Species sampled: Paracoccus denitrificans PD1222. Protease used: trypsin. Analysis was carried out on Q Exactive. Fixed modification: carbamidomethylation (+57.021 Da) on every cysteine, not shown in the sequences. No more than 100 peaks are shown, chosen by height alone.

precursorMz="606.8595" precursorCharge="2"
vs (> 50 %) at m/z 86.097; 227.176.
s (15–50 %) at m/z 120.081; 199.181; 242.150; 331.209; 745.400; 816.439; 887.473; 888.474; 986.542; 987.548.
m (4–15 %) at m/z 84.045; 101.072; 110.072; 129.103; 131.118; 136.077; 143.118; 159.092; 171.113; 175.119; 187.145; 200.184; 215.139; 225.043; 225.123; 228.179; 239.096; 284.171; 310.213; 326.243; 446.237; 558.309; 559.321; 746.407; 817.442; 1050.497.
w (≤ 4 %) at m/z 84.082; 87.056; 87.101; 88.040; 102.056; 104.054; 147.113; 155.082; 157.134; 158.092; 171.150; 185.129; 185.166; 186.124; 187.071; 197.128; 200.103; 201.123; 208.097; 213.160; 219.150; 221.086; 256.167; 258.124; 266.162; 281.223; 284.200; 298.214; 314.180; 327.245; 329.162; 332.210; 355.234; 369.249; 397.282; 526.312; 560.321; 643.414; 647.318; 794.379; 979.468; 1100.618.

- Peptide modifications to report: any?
  No modification to report.

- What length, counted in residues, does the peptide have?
  11 amino acid residues.

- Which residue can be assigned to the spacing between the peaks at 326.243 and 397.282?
  Gap 71.039: alanine (A), residue mass 71.037.

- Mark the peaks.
  175.119: y1
331.209: y3
446.237: y4
559.321: y5
745.400: y6
816.439: y7
887.473: y8
986.542: y9
227.176: b2
326.243: b3
397.282: b4
158.092: y1-NH3
314.180: y3-NH3
199.181: a2
143.118: internal VA-CO
171.113: internal VA
185.166: internal LV-CO
213.160: internal LV
258.124: internal AW
284.200: internal LVA
329.162: internal AAW
86.097: imm. L/I
88.040: imm. D
159.092: imm. W
87.101: imm. L/I isotope
200.184: a2 isotope
228.179: b2 isotope
327.245: b3 isotope
332.210: y3 isotope
560.321: y5 isotope
746.407: y6 isotope
817.442: y7 isotope
888.474: y8 isotope
987.548: y9 isotope

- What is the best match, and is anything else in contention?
  LLVAAWLDGVR (99%)
Probably co-isolated: IQLTLAQAGQFYAEHK (3+, m/z 606.66): y1 147.113, b2 242.150, y2 284.171, b3 355.234, y5 647.318, y6 794.379, y8 979.468, y9 1050.497